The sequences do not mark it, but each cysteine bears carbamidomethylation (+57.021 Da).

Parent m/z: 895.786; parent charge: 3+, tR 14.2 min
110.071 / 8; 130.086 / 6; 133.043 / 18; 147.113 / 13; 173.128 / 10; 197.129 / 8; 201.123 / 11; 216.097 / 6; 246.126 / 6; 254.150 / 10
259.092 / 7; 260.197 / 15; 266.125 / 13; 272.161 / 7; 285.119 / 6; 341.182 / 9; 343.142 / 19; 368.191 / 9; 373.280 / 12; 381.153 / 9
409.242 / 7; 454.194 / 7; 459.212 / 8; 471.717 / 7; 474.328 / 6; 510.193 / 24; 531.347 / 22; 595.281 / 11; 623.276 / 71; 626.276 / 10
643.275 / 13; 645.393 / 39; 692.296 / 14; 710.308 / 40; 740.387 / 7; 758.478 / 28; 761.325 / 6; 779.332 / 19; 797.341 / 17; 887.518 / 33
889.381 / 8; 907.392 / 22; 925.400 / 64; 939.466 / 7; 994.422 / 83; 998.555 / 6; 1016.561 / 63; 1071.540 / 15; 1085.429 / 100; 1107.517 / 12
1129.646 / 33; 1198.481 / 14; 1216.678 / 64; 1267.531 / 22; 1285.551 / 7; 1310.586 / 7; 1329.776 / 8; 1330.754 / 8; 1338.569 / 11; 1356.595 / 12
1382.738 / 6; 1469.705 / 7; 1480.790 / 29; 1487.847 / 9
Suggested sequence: HQDEISSQCISALSLEEINGTILK (confidence 0.99)
Explained intensity: 74%
Observed mass: 2684.336 Da
Peak assignments:
110.071 / 8 <imm. H>; 130.086 / 6 <y1-NH3>; 133.043 / 18 <imm. C(cam)>; 147.113 / 13 <y1>; 173.128 / 10 <IS-CO internal>; 197.129 / 8 <?>; 201.123 / 11 <IS internal>; 216.097 / 6 <SQ internal>; 246.126 / 6 <?>; 254.150 / 10 <ISA-H2O internal>
259.092 / 7 <EE internal>; 260.197 / 15 <y2>; 266.125 / 13 <b2>; 272.161 / 7 <ISA internal>; 285.119 / 6 <?>; 341.182 / 9 <?>; 343.142 / 19 <?>; 368.191 / 9 <?>; 373.280 / 12 <y3>; 381.153 / 9 <b3>
409.242 / 7 <?>; 454.194 / 7 <b8-H2O^2+>; 459.212 / 8 <?>; 471.717 / 7 <?>; 474.328 / 6 <y4>; 510.193 / 24 <b4>; 531.347 / 22 <y5>; 595.281 / 11 <a5>; 623.276 / 71 <b5>; 626.276 / 10 <?>
643.275 / 13 <b11^2+>; 645.393 / 39 <y6>; 692.296 / 14 <b6-H2O>; 710.308 / 40 <b6>; 740.387 / 7 <?>; 758.478 / 28 <y7>; 761.325 / 6 <?>; 779.332 / 19 <b7-H2O>; 797.341 / 17 <b7>; 887.518 / 33 <y8>
889.381 / 8 <?>; 907.392 / 22 <b8-H2O>; 925.400 / 64 <b8>; 939.466 / 7 <?>; 994.422 / 83 <?>; 998.555 / 6 <y9-H2O>; 1016.561 / 63 <y9>; 1071.540 / 15 <?>; 1085.429 / 100 <b9>; 1107.517 / 12 <?>
1129.646 / 33 <y10>; 1198.481 / 14 <?>; 1216.678 / 64 <y11>; 1267.531 / 22 <b11-H2O>; 1285.551 / 7 <b11>; 1310.586 / 7 <?>; 1329.776 / 8 <?>; 1330.754 / 8 <?>; 1338.569 / 11 <b12-H2O>; 1356.595 / 12 <b12>
1382.738 / 6 <?>; 1469.705 / 7 <?>; 1480.790 / 29 <?>; 1487.847 / 9 <?>

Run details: Recorded for this sample: material: cells. The proteins were cleaved with trypsin. What were the spectra measured on? Orbitrap Fusion Lumos.